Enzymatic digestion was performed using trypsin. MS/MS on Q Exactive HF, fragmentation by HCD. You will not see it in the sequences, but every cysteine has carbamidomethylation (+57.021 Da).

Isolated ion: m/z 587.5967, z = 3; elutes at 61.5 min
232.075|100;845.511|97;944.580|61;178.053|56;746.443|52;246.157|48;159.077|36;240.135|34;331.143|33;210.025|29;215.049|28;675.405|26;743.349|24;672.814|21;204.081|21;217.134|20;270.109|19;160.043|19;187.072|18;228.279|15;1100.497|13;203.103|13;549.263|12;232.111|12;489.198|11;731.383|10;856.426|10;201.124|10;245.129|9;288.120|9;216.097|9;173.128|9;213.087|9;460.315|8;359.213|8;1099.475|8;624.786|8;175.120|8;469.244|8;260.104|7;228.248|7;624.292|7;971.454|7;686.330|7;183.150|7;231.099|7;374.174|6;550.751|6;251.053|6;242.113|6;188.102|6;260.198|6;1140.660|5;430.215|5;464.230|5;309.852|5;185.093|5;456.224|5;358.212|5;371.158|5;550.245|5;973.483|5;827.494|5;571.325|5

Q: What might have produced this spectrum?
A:
* DATEPFEDIGHSTDAR | 99%

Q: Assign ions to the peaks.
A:
175.12	y1
246.16	y2
549.26	y5
686.33	y6
743.35	y7
856.43	y8
971.45	y9
1100.50	y10
550.75	y10++
624.29	y11++
672.81	y12++
187.07	b2
288.12	b3
270.11	b3-H2O
159.08	a2
374.17	internal EPF
489.20	internal PFED

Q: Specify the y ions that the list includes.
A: y1, y2, y5, y6, y7, y8, y9, y10, y11 and y12.